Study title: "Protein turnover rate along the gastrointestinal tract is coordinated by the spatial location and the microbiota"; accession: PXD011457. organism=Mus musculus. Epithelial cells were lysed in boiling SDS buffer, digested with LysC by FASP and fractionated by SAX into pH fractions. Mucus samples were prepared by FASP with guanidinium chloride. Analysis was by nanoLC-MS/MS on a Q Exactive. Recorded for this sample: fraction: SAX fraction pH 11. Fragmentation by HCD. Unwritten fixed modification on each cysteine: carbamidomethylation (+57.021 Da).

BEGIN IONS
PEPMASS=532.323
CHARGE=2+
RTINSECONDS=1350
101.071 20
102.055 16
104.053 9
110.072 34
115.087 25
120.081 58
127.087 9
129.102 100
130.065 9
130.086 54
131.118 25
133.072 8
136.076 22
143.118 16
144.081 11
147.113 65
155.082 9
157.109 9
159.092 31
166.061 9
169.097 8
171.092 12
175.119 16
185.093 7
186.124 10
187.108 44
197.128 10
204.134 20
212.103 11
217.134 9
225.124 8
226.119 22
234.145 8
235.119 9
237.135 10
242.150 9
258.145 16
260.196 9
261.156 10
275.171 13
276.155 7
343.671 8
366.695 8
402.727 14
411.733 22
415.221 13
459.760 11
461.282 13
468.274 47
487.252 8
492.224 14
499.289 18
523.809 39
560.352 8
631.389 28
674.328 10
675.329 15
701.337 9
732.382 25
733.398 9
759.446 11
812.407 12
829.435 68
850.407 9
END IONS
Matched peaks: 147.113 -> y1 +K, 260.196 -> y2 +L, 402.727 -> b7++, 129.102 -> y1-H2O, 130.086 -> y1-NH3, 523.809 -> precursor-NH3++, 120.081 -> F immonium
Peptide: RFSGTVRLK
Match confidence: 0.90
Molecular formula: C47H82N16O12
Calculated mass: 1062.6298 Da
Explained intensity: 28%
Bond coverage: 2 of 8
Source protein: Large ribosomal subunit protein uL1 (Rpl10a, P53026)
Residues: 48-56
Taxon: Mus musculus
Order not shown by the fragments: R1-R7